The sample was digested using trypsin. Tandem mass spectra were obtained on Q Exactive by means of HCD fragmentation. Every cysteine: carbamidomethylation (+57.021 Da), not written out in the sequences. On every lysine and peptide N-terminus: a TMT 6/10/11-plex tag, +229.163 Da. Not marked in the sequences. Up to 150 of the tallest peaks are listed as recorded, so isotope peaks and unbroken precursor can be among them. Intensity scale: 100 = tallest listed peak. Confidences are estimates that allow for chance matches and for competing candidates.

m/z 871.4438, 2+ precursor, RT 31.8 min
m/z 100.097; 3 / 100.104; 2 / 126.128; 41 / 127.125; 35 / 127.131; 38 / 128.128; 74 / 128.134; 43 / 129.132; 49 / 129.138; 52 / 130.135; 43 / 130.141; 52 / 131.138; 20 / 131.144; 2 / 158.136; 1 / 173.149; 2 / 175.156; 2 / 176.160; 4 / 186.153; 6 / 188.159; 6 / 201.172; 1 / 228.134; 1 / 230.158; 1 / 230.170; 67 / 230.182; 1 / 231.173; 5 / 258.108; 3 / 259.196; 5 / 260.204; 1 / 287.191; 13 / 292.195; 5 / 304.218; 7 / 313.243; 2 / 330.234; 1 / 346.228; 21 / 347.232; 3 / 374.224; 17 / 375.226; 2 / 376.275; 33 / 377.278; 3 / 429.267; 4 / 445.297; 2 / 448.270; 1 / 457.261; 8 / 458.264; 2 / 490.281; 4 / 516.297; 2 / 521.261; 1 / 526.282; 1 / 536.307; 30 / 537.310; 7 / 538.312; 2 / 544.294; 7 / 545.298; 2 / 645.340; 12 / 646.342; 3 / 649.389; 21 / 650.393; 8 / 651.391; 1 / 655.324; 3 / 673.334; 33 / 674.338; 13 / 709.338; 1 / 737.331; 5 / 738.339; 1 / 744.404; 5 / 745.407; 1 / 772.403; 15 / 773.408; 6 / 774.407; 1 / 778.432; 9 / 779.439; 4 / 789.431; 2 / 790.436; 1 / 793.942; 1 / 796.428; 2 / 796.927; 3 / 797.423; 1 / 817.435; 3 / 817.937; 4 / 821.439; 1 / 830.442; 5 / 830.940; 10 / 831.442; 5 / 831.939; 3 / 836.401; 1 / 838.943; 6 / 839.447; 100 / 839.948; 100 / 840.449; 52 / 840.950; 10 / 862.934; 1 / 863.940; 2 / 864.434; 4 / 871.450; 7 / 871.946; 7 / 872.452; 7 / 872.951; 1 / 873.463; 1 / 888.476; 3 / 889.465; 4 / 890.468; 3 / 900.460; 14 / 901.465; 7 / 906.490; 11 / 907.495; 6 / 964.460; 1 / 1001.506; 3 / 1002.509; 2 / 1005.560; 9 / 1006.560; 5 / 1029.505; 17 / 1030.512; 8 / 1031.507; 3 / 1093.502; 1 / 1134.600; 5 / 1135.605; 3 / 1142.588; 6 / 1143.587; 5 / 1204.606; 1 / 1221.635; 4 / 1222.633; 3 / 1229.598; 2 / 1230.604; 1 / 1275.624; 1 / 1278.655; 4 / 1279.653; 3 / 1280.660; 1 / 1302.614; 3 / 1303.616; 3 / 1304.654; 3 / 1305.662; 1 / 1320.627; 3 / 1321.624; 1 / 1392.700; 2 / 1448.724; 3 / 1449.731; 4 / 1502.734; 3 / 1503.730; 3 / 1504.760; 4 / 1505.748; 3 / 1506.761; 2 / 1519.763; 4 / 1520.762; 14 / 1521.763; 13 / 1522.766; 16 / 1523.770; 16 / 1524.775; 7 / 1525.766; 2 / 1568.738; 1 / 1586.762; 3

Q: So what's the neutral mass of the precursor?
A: A neutral mass of 1740.873 Da follows from (m/z − 1.00728) × 2.

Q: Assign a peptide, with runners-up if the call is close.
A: GSM[Oxidation]SEVQELCK
Match confidence: confident

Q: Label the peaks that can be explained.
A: y1 = 376.275; y2 = 536.307; y3 = 649.389; y4 = 778.432; y5 = 906.490; y6 = 1005.560; y7 = 1134.600; y8 = 1221.635; b1 = 287.191; b2 = 374.224; b3 = 521.261; b5 = 737.331; b6 = 836.401; b7 = 964.460; b8 = 1093.502; y5-H2O = 888.476; y5-NH3 = 889.465; y8-NH3 = 1204.606; b3-CH4SO = 457.261; b4-CH4SO = 544.294; b5-CH4SO = 673.334; b6-CH4SO = 772.403; b7-CH4SO = 900.460; b8-CH4SO = 1029.505; b9-CH4SO = 1142.588; b10-CH4SO = 1302.614; a1 = 259.196; a2 = 346.228; a5 = 709.338; parent-CH4SO^2 = 839.447; parent-NH3^2 = 862.934; parent^2 = 871.450; whole tag = 230.170; reporter = 126.128; reporter = 127.125; reporter = 127.131; reporter = 128.128; reporter = 128.134; reporter = 129.132; reporter = 129.138; reporter = 130.135; reporter = 130.141; reporter = 131.138; reporter = 131.144; whole tag+i = 231.173; a2+i = 347.232; b2+i = 375.226; y1+i = 377.278; b3-CH4SO+i = 458.264; y2+i = 537.310; y2+2i = 538.312; b4-CH4SO+i = 545.298; y3+i = 650.393; y3+2i = 651.391; b5-CH4SO+i = 674.338; b5+i = 738.339; b6-CH4SO+i = 773.408; b6-CH4SO+2i = 774.407; y4+i = 779.439; parent-CH4SO^2+i = 839.948; parent-CH4SO^2+2i = 840.449; parent-CH4SO^2+3i = 840.950; parent^2+i = 871.946; parent^2+2i = 872.452; parent^2+3i = 872.951; y5-NH3+i = 890.468; b7-CH4SO+i = 901.465; y5+i = 907.495; y6+i = 1006.560; b8-CH4SO+i = 1030.512; b8-CH4SO+2i = 1031.507; y7+i = 1135.605; b9-CH4SO+i = 1143.587; y8+i = 1222.633; b10-CH4SO+i = 1303.616